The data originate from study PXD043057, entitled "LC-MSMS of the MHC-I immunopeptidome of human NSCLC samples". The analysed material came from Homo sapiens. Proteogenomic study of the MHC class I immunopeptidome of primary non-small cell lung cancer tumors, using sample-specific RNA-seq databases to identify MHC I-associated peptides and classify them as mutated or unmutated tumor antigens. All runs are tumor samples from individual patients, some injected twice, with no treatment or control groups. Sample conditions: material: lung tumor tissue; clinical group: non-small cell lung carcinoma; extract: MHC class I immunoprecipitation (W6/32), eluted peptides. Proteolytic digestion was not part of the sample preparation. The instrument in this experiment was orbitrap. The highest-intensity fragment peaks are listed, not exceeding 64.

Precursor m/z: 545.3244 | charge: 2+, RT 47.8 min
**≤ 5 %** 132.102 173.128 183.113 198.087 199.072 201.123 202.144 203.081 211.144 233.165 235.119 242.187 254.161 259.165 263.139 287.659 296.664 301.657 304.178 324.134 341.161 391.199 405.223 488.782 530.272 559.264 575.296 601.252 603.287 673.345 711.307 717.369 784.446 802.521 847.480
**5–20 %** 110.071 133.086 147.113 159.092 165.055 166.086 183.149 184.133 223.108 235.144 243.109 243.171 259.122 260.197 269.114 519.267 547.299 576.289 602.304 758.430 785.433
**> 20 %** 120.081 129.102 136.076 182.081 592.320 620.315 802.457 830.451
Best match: RFTNTPLKL
Match probability: 0.99
Calculated mass: 1088.6342 Da
Share of listed intensity explained: 44%
Bonds covered: 7 of 8
Protein match: Coiled-coil and C2 domain-containing protein 2A (CC2D2A, Q9P2K1)
Protein's organism: Homo sapiens
Ions assigned: immonium F (120.08), y1 (132.10), y2-H2O (242.19), y2-NH3 (243.17), y2 (260.20), b5-H2O^2 (301.66), b2 (304.18), b3 (405.22), b4 (519.27), a5 (592.32), b5-H2O (602.30), b5-NH3 (603.29), b5 (620.32), b6 (717.37), a7 (802.46), b7 (830.45)